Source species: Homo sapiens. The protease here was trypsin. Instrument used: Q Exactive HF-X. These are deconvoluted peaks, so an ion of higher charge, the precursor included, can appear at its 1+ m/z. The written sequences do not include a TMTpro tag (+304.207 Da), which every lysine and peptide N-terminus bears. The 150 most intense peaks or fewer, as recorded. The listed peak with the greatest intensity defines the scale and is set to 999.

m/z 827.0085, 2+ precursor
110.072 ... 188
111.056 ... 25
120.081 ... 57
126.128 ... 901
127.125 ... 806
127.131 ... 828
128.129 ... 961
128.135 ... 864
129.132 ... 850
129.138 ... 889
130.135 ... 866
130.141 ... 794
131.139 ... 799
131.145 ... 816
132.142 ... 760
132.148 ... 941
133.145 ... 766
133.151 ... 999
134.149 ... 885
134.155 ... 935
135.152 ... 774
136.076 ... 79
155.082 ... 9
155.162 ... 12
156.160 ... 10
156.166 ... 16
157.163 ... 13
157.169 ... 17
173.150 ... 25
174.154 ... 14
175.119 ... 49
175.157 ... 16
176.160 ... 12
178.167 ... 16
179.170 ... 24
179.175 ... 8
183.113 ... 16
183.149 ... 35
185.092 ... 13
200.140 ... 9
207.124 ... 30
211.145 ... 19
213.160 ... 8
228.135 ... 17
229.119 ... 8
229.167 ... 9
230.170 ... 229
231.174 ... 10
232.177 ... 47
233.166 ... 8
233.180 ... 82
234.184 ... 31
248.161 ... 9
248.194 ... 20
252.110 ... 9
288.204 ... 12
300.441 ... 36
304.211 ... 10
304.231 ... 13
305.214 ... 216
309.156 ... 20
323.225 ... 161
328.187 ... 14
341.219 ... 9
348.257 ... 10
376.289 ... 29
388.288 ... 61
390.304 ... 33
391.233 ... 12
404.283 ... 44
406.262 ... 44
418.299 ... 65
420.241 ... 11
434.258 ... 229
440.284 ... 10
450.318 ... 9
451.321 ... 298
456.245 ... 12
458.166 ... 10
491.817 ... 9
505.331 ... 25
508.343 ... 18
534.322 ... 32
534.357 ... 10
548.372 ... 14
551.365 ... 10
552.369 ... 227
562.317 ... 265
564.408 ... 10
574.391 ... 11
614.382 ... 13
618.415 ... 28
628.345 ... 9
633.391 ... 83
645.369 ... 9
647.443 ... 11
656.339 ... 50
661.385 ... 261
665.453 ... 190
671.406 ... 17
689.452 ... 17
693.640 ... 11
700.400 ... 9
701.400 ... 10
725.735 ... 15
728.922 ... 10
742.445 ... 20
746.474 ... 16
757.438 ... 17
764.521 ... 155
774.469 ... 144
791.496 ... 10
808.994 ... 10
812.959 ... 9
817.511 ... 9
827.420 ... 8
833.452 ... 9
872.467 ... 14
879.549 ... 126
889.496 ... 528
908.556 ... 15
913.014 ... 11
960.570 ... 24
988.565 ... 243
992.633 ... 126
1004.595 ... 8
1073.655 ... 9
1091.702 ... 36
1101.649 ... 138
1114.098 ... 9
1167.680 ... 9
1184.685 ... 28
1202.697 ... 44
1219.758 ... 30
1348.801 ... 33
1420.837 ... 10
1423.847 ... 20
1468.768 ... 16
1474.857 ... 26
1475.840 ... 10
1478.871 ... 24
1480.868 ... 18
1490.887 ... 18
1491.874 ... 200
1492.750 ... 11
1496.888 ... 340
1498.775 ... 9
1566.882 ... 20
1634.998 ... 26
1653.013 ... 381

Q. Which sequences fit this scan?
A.
1. EQVLDVLTK 0.99

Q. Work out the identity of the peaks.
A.
133.151,tag reporter
128.129,tag reporter
132.148,tag reporter
134.155,tag reporter
126.128,tag reporter
129.138,tag reporter
134.149,tag reporter
130.135,tag reporter
128.135,tag reporter
129.132,tag reporter
127.131,tag reporter
131.145,tag reporter
127.125,tag reporter
131.139,tag reporter
130.141,tag reporter
135.152,tag reporter
133.145,tag reporter
132.142,tag reporter
889.496,b5
1653.013,prec
451.321,y1
562.317,b2
661.385,b3
988.565,b6
434.258,b1
552.369,y2
305.214,intact tag
665.453,y3
764.521,y4
774.469,b4
1101.649,b7
879.549,y5
992.633,y6
633.391,a3
406.262,a1
1202.697,b8
1091.702,y7
534.322,a2
1219.758,y8
1184.685,b8-H2O
960.570,a6
228.135,int. QV
757.438,b4-NH3
746.474,a4
328.187,int. VLD
872.467,b5-NH3
456.245,int. QVLD
647.443,y3-H2O
534.357,y2-H2O
1073.655,a7
200.140,int. QV-CO
341.219,int. QVL
229.119,int. LD
213.160,int. VL

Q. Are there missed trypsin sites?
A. There are none.

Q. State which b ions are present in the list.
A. b1, b2, b3, b4, b5, b6, b7 and b8.

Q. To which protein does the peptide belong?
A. NAD-capped RNA hydrolase NUDT12 (NUDT12, Q9BQG2), residues 425 to 433.